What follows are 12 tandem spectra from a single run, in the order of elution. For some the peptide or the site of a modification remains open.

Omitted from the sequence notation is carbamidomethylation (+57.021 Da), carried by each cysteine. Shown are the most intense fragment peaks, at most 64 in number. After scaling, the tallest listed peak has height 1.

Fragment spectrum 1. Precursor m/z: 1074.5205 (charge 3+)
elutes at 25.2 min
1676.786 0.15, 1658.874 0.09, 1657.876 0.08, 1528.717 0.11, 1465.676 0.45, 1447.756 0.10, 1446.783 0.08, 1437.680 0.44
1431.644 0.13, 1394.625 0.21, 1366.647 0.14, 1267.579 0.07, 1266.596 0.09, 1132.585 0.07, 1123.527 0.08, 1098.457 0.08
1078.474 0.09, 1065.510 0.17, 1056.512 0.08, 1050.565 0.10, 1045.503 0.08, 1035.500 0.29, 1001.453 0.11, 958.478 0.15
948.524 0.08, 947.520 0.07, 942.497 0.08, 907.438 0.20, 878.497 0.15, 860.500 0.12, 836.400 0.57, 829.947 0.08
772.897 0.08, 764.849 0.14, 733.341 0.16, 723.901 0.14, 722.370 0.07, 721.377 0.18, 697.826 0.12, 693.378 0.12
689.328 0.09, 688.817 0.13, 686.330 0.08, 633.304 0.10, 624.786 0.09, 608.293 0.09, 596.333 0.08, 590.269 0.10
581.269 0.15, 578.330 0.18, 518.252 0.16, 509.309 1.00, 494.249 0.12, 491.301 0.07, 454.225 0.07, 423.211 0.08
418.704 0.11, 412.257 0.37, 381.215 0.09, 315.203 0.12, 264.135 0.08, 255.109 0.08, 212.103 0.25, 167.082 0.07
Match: REHANIDAQSGSQAPNPSTTISPGKS(ph)PPPAK selected as M+1
Reliability: good
Not ruled out: REHANIDAQSGSQAPNPSTTIS(ph)PGKSPPPAK selected as M+1 (speculative)
These differ only in where the modification sits.
Backbone bonds with an ion: 16 of 30
Labelled peaks, assuming the first: 315.203 [y3] | 412.257 [y4] | 509.309 [y5] | 958.478 [y9] | 1045.503 [y10] | 772.897 [y15²⁺] | 423.211 [b3] | 494.249 [b4] | 608.293 [b5] | 721.377 [b6] | 836.400 [b7] | 418.704 [b7²⁺] | 907.438 [b8] | 454.225 [b8²⁺] | 1035.500 [b9] | 518.252 [b9²⁺] | 1266.596 [b12] | 1394.625 [b13] | 697.826 [b13²⁺] | 1465.676 [b14] | 733.341 [b14²⁺] | 1676.786 [b16] | 578.330 [y6-H3PO4] | 860.500 [y9-H3PO4] | 947.520 [y10-H3PO4] | 1446.783 [y15-H3PO4] | 723.901 [y15-H3PO4²⁺] | 1657.876 [y17-H3PO4] | 581.269 [b11-H2O²⁺] | 624.786 [b12-H2O²⁺] | 688.817 [b13-H2O²⁺] | 1123.527 [b22-NH3²⁺] | 1528.717 [b30-H2O²⁺] | 693.378 [a6] | 1366.647 [a13] | 1437.680 [a14] | 212.103 [internal-PN] | 948.524 [y10-H3PO4+i] | 1658.874 [y17-H3PO4+i]

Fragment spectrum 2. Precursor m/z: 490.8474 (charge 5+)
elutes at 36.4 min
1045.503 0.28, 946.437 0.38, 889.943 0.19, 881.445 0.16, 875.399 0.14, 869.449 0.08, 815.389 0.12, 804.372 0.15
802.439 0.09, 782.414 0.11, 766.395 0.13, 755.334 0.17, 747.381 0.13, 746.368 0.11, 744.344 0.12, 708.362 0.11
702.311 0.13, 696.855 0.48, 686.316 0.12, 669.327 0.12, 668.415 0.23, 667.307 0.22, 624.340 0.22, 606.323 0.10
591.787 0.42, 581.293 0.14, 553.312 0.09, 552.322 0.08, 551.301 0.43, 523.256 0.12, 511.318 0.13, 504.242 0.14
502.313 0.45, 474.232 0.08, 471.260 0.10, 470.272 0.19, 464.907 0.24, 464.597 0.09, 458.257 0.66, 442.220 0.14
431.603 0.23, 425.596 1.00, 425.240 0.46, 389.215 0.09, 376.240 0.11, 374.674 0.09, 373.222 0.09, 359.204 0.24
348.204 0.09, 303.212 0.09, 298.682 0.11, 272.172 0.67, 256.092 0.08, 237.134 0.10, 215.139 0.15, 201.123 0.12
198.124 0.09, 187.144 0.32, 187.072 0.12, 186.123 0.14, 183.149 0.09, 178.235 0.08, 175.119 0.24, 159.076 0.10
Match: AAADSAGKN(deam)GLTPLHVAAHYDNQK
Reliability: good
Backbone bonds with an ion: 12 of 23
Labelled peaks: 389.215 [y3] | 504.242 [y4] | 667.307 [y5] | 804.372 [y6] | 875.399 [y7] | 946.437 [y8] | 1045.503 [y9] | 523.256 [y9²⁺] | 591.787 [y10²⁺] | 696.855 [y12²⁺] | 464.907 [y12³⁺] | 747.381 [y13²⁺] | 889.943 [y16²⁺] | 746.368 [y21³⁺] | 186.123 [a3] | 348.204 [internal-PLH]

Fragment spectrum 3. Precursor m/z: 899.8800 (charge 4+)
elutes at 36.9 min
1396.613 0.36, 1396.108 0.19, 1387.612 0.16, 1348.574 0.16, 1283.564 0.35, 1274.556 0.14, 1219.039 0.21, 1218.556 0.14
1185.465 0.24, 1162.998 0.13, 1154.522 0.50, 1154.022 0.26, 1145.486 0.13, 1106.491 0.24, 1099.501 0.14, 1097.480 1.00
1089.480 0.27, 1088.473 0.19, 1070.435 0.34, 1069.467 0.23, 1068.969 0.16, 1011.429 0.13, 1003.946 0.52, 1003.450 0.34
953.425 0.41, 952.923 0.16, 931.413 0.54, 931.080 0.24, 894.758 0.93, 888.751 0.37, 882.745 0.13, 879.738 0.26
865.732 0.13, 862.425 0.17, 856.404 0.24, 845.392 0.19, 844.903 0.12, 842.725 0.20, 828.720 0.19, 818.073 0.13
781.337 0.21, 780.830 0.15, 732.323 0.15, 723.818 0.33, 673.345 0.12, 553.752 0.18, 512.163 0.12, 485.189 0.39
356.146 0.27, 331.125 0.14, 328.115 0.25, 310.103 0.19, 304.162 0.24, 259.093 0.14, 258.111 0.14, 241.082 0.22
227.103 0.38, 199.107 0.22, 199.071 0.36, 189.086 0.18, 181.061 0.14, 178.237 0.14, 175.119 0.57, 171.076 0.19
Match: ESESDQEPEEEIGMTSEKNPQDEQERMEER selected as M+1
Reliability: good
Backbone bonds with an ion: 13 of 29
Labelled peaks: 175.119 [y1] | 304.162 [y2] | 1106.491 [y8] | 553.752 [y8²⁺] | 723.818 [y11²⁺] | 780.830 [y12²⁺] | 952.923 [y15²⁺] | 1003.450 [y16²⁺] | 1068.969 [y17²⁺] | 1097.480 [y18²⁺] | 1154.022 [y19²⁺] | 1218.556 [y20²⁺] | 1396.108 [y23²⁺] | 931.080 [y23³⁺] | 1011.429 [b26³⁺] | 1088.473 [y8-H2O] | 1089.480 [y8-NH3] | 1274.556 [y21-NH3²⁺] | 1387.612 [y23-NH3²⁺] | 199.071 [b2-H2O] | 328.115 [b3-H2O] | 189.086 [a2] | 331.125 [internal-SDQ] | 356.146 [internal-EPE] | 485.189 [internal-EPEE] | 781.337 [y12²⁺+i] | 931.413 [y23³⁺+i] | 953.425 [y15²⁺+i] | 1003.946 [y16²⁺+i] | 1069.467 [y17²⁺+i] | 1154.522 [y19²⁺+i] | 1396.613 [y23²⁺+i]

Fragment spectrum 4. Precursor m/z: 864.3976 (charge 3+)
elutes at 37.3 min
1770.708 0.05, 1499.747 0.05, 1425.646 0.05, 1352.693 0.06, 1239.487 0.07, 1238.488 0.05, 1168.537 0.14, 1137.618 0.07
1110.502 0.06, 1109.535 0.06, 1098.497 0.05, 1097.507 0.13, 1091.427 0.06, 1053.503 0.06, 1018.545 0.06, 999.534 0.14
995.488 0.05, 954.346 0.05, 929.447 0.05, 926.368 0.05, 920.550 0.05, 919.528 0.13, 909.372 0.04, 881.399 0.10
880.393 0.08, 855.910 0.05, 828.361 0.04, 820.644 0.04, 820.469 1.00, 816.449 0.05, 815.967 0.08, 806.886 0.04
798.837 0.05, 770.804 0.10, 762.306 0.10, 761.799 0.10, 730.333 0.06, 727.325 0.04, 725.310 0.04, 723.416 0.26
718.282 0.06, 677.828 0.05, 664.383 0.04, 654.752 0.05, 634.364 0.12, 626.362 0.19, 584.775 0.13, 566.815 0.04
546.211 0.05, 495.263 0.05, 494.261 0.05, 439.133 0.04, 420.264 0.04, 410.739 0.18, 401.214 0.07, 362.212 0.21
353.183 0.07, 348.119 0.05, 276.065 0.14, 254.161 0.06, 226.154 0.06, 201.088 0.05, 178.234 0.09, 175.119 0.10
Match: DCYKEEEHFSQSMVPPPKPER selected as M+1
Reliability: firm
Backbone bonds with an ion: 13 of 20
Labelled peaks: 175.119 [y1] | 401.214 [y3] | 626.362 [y5] | 723.416 [y6] | 362.212 [y6²⁺] | 820.469 [y7] | 410.739 [y7²⁺] | 919.528 [y8] | 1137.618 [y10] | 1352.693 [y12] | 1499.747 [y13] | 276.065 [b2] | 439.133 [b3] | 954.346 [b7] | 1091.427 [b8] | 546.211 [b8²⁺] | 1238.488 [b9] | 770.804 [b12²⁺] | 1770.708 [b14] | 654.752 [b10-NH3²⁺] | 718.282 [b11-H2O²⁺] | 761.799 [b12-H2O²⁺] | 226.154 [internal-PK] | 420.264 [internal-PPPK] | 762.306 [b12-H2O²⁺+i] | 1239.487 [b9+i]

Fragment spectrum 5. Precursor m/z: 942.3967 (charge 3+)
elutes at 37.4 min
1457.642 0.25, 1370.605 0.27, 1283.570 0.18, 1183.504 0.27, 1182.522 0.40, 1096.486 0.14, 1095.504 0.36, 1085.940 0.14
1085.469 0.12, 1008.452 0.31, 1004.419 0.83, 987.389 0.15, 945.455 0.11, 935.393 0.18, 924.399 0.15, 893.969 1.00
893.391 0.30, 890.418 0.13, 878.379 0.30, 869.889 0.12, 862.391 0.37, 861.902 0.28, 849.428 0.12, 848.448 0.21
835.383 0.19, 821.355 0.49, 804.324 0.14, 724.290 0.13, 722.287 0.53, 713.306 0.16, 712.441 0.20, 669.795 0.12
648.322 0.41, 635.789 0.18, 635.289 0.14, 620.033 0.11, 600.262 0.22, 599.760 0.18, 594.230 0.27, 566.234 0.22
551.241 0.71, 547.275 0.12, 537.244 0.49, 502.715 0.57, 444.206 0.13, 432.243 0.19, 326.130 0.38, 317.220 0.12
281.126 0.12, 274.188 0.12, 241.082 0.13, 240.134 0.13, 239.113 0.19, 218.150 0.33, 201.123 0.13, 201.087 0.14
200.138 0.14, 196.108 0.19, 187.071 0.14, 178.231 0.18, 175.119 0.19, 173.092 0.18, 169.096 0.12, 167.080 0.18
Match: GMHMHQVGGSPPAS(ph)STSSCSLTN(deam)DVAK selected as M+1
Reliability: good
Backbone bonds with an ion: 17 of 26
Labelled peaks: 218.150 [y2] | 317.220 [y3] | 432.243 [y4] | 547.275 [y5] | 648.322 [y6] | 848.448 [y8] | 1008.452 [y9] | 1095.504 [y10] | 1182.522 [y11] | 1283.570 [y12] | 1370.605 [y13] | 326.130 [b3] | 594.230 [b5] | 722.287 [b6] | 821.355 [b7] | 878.379 [b8] | 935.393 [b9] | 200.138 [y2-H2O] | 201.123 [y2-NH3] | 804.324 [b7-NH3] | 1004.419 [b10-H2O] | 502.715 [b10-H2O²⁺] | 551.241 [b11-H2O²⁺] | 599.760 [b12-H2O²⁺] | 600.262 [b12-NH3²⁺] | 635.289 [b13-H2O²⁺] | 635.789 [b13-NH3²⁺] | 566.234 [a5] | 169.096 [internal-PA]

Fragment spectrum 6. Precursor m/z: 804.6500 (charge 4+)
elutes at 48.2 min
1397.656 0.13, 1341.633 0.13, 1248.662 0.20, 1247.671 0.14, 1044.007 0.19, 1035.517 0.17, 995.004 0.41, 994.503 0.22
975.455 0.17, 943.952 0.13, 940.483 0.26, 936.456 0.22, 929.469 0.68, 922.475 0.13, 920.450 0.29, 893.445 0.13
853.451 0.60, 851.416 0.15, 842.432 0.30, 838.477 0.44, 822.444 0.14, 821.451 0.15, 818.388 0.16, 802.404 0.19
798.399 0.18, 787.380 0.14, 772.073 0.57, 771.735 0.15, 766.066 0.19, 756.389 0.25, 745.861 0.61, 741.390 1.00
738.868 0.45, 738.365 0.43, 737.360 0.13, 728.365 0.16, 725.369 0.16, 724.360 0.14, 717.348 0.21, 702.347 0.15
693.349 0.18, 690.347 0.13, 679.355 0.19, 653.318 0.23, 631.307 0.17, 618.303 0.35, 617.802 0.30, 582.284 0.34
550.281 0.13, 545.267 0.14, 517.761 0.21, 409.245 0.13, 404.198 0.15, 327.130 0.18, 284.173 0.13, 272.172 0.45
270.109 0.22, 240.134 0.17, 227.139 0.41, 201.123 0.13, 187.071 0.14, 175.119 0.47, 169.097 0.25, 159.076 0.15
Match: RQQHEQLNEAAQGILTGPGDMSPSASQVHK selected as M+1
Reliability: good
Backbone bonds with an ion: 13 of 29
Labelled peaks: 284.173 [y2] | 853.451 [y8] | 940.483 [y9] | 1397.656 [y14] | 550.281 [b4] | 404.198 [b6²⁺] | 517.761 [b8²⁺] | 582.284 [b9²⁺] | 617.802 [b10²⁺] | 653.318 [b11²⁺] | 717.348 [b12²⁺] | 745.861 [b13²⁺] | 802.404 [b14²⁺] | 922.475 [y9-H2O] | 929.469 [b17-NH3²⁺] | 270.109 [internal-PGD] | 327.130 [internal-GPGD] | 618.303 [b10²⁺+i]

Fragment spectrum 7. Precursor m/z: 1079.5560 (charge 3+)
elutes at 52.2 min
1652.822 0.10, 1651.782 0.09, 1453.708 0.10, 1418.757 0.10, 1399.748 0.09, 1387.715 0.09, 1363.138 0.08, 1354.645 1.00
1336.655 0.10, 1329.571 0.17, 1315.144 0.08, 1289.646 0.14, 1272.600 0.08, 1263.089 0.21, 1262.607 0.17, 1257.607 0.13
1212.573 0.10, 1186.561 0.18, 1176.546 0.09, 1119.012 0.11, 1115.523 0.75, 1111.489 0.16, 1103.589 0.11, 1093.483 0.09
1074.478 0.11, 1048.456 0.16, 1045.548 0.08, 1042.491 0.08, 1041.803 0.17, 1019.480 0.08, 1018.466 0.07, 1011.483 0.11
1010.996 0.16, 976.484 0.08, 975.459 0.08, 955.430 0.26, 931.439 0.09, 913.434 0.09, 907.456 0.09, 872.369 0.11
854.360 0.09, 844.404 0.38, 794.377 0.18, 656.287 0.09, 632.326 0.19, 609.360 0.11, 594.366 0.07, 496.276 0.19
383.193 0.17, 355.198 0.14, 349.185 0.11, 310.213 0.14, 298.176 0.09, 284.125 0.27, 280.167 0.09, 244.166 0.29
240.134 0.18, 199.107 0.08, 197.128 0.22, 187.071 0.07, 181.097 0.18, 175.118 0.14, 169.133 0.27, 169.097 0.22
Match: ADPVLLNN(deam)HSNLKPAPTVPAAPSSPDATSEPK
Reliability: tentative
Not ruled out: ADPVLLN(deam)NHSNLKPAPTVPAAPSSPDATSEPK (speculative); ADPVLLNNHSN(deam)LKPAPTVPAAPSSPDATSEPK (speculative)
These differ only in where the modification sits.
Labelled peaks, assuming the first: 244.166 [y2] | 632.326 [y6] | 844.404 [y8] | 931.439 [y9] | 1018.466 [y10] | 1115.523 [y11] | 1186.561 [y12] | 1257.607 [y13] | 1354.645 [y14] | 1453.708 [y15] | 187.071 [b2] | 284.125 [b3] | 383.193 [b4] | 496.276 [b5] | 609.360 [b6] | 1289.646 [b12] | 355.198 [y3-H2O] | 913.434 [y9-H2O] | 1336.655 [y14-H2O] | 1399.748 [b13-H2O] | 169.097 [internal-PA] | 169.133 [internal-PV-CO] | 181.097 [internal-PT-H2O] | 197.128 [internal-PV] | 199.107 [internal-PT] | 240.134 [internal-PAA] | 280.167 [internal-PTV-H2O] | 298.176 [internal-PTV] | 310.213 [internal-PVL]

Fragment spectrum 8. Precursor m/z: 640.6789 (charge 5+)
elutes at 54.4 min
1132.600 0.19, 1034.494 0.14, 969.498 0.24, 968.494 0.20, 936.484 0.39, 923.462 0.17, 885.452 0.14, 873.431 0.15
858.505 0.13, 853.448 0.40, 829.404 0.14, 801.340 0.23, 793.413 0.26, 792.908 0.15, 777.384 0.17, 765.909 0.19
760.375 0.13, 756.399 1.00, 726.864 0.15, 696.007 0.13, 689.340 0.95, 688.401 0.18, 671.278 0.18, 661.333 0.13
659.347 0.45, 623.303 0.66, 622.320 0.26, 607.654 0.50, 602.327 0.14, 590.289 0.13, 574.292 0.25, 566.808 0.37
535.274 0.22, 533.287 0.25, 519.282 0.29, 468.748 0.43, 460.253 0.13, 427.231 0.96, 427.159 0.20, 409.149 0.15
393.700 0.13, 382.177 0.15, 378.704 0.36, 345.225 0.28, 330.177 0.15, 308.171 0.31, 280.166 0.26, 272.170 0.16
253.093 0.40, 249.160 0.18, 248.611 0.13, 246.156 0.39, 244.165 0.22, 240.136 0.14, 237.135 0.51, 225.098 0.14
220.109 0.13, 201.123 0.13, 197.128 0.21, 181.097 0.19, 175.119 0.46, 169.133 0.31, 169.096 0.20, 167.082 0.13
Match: DHSSPFYS(ph)PSHNGLLADHHESLDNDVAR selected as M+2
Reliability: speculative
Not ruled out: DHSSPFY(ph)SPSHN(deam)GLLADHHESLDNDVAR selected as M+1 (speculative); DHSSPFYSPSHNGLLADHHES(ph)LDNDVAR selected as M+2 (speculative)
Labelled peaks, assuming the first: 175.119 [y1] | 246.156 [y2] | 345.225 [y3] | 460.253 [y4] | 574.292 [y5] | 253.093 [b2] | 427.159 [b4] | 671.278 [b6] | 409.149 [b4-H2O] | 225.098 [a2]

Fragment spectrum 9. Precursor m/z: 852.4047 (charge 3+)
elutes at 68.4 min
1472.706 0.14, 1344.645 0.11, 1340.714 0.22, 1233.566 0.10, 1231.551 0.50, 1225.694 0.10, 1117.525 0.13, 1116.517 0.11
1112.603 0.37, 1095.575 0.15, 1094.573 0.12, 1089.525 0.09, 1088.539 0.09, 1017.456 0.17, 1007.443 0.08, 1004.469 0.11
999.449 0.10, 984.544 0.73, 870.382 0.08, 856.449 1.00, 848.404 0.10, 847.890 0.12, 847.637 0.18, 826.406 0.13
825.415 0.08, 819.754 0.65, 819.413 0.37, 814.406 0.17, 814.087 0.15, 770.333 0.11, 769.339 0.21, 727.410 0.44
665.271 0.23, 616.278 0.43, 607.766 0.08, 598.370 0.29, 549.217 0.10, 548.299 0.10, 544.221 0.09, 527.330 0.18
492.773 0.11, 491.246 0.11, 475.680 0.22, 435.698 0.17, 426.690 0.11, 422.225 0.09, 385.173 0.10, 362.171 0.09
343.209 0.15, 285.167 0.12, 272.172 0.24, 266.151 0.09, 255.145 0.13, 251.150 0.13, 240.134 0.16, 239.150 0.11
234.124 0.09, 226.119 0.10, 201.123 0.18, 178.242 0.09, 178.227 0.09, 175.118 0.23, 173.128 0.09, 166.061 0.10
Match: RQHS(ph)YDTFVDLQKEEAALAPR selected as M+1
Reliability: firm
Backbone bonds with an ion: 13 of 20
Labelled peaks: 175.118 [y1] | 272.172 [y2] | 343.209 [y3] | 527.330 [y5] | 598.370 [y6] | 727.410 [y7] | 856.449 [y8] | 984.544 [y9] | 492.773 [y9²⁺] | 1112.603 [y10] | 1225.694 [y11] | 1340.714 [y12] | 285.167 [b2] | 422.225 [b3] | 665.271 [b10²⁺] | 255.145 [y2-NH3] | 1095.575 [y10-NH3] | 548.299 [y10-NH3²⁺] | 491.246 [b4-H3PO4] | 769.339 [b6-H3PO4] | 385.173 [b6-H3PO4²⁺] | 870.382 [b7-H3PO4] | 435.698 [b7-H3PO4²⁺] | 475.680 [b7-H2O²⁺] | 1017.456 [b8-H3PO4] | 549.217 [b8-H2O²⁺] | 1116.517 [b9-H3PO4] | 1231.551 [b10-H3PO4] | 616.278 [b10-H3PO4²⁺] | 1344.645 [b11-H3PO4] | 1472.706 [b12-H3PO4] | 819.413 [p-H3PO4³⁺] | 362.171 [internal-FVD] | 819.754 [p-H3PO4³⁺+i] | 1117.525 [b9-H3PO4+i]

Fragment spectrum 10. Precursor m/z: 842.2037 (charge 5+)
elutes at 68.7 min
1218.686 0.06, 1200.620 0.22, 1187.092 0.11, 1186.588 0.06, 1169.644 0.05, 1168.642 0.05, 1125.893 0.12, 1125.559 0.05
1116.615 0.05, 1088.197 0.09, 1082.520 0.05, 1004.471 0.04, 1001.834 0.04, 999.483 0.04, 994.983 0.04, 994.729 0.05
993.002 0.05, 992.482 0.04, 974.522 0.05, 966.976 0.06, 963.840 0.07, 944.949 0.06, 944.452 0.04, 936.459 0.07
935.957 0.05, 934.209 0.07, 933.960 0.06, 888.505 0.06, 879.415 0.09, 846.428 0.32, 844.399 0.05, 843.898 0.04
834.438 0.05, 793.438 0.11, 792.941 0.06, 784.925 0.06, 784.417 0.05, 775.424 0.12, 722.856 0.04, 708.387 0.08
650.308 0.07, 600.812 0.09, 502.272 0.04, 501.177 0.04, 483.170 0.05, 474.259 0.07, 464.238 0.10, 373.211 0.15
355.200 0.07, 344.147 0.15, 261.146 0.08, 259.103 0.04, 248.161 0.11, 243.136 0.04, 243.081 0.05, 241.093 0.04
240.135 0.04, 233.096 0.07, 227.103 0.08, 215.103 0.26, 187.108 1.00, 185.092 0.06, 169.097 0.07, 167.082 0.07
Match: DVEMGNSVIEENEMKKPYQLIAQDNEPEKPVADSETK selected as M+2
Reliability: speculative
Not ruled out: DVEMGN(deam)SVIEENEMKKPYQLIAQDNEPEKPVADSETK selected as M+1 (speculative); DVEMGNSVIEEN(deam)EMKKPYQLIAQDNEPEKPVADSETK selected as M+1 (speculative)
A deamidated peptide is hard to tell from a heavier isotope of the unmodified one.
Labelled peaks, assuming the first: 248.161 [y2] | 464.238 [y4] | 650.308 [y6] | 846.428 [y8] | 974.522 [y9] | 1200.620 [y11] | 600.812 [y11²⁺] | 843.898 [y15²⁺] | 879.415 [y16²⁺] | 935.957 [y17²⁺] | 1186.588 [y21²⁺] | 215.103 [b2] | 344.147 [b3] | 187.108 [a2] | 227.103 [internal-EP] | 241.093 [internal-GNS-H2O] | 243.136 [internal-IE] | 259.103 [internal-GNS] | 355.200 [internal-PEK] | 502.272 [internal-PYQL] | 844.399 [y15²⁺+i] | 936.459 [y17²⁺+i] | 1187.092 [y21²⁺+i]

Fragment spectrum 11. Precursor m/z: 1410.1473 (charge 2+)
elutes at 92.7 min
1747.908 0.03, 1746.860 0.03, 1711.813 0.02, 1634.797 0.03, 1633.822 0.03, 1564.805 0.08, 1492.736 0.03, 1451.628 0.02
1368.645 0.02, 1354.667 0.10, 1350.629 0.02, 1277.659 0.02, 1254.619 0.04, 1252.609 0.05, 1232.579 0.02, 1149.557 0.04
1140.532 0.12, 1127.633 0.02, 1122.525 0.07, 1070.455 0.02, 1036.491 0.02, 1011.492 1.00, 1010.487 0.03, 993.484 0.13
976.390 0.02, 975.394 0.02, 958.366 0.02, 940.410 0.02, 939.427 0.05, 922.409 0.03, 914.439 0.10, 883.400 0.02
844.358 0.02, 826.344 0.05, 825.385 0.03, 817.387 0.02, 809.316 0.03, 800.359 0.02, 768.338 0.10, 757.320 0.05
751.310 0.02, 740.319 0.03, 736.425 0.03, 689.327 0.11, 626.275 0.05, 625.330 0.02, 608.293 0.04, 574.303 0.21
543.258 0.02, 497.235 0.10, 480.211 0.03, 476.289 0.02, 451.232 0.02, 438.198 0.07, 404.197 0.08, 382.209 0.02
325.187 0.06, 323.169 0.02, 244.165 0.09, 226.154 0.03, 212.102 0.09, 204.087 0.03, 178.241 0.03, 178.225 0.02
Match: SMPNLGDEMLS(ph)PITLEPPQN(deam)GLCPK
Reliability: good
Backbone bonds with an ion: 13 of 24
Labelled peaks: 244.165 [y2] | 404.197 [y3] | 574.303 [y5] | 689.327 [y6] | 817.387 [y7] | 914.439 [y8] | 1011.492 [y9] | 1140.532 [y10] | 1354.667 [y12] | 1564.805 [y14] | 543.258 [b5] | 844.358 [b8] | 975.394 [b9] | 226.154 [y2-H2O] | 800.359 [y7-NH3] | 1122.525 [y10-H2O] | 1633.822 [y15-H3PO4] | 826.344 [b8-H2O] | 958.366 [b9-NH3] | 1070.455 [b10-H2O] | 212.102 [internal-PN] | 323.169 [internal-PPQ] | 325.187 [internal-PNL] | 382.209 [internal-PNLG] | 438.198 [internal-PPQN(deam)] | 497.235 [internal-PNLGD] | 626.275 [internal-PNLGDE] | 976.390 [b9+i]

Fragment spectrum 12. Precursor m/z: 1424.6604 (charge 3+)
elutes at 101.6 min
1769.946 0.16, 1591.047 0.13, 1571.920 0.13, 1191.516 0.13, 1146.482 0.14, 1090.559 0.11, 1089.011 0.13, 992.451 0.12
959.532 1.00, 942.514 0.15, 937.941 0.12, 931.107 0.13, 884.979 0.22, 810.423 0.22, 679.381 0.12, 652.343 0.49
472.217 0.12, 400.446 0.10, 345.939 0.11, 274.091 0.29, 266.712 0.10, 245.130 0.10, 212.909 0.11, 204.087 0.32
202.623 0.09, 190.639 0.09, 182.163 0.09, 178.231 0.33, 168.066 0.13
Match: SQQQKPEEEAVS(ph)SSQS(ph)PTATEIPGPLGSGLMPPLPFFNK selected as M+1
Reliability: speculative
Not ruled out: SQQQKPEEEAVSS(ph)SQS(ph)PTATEIPGPLGSGLMPPLPFFNK selected as M+1 (speculative); SQQQKPEEEAVSSS(ph)QS(ph)PTATEIPGPLGSGLMPPLPFFNK selected as M+1 (speculative); SQQQKPEEEAVSSSQS(ph)PT(ph)ATEIPGPLGSGLMPPLPFFNK selected as M+1 (speculative)
These differ only in where the modification sits.
Labelled peaks, assuming the first: 652.343 [y5] | 959.532 [y8] | 1090.559 [y9] | 884.979 [y17²⁺] | 472.217 [b4] | 942.514 [y8-NH3] | 1146.482 [b21-H3PO4²⁺] | 245.130 [internal-LM]

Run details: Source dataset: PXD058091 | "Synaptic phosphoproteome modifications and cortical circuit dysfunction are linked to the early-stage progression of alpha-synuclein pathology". Sample: Mus musculus. Recorded for this sample: strain: C57; material: sensorimotor cortex homogenate; treatment: alpha-synuclein preformed fibrils; time: 3 months post-injection; extract: phosphopeptide enrichment (PolyMAC). The enzyme used for digestion was trypsin. Instrument used: Orbitrap Fusion Lumos. Fragmentation used: HCD.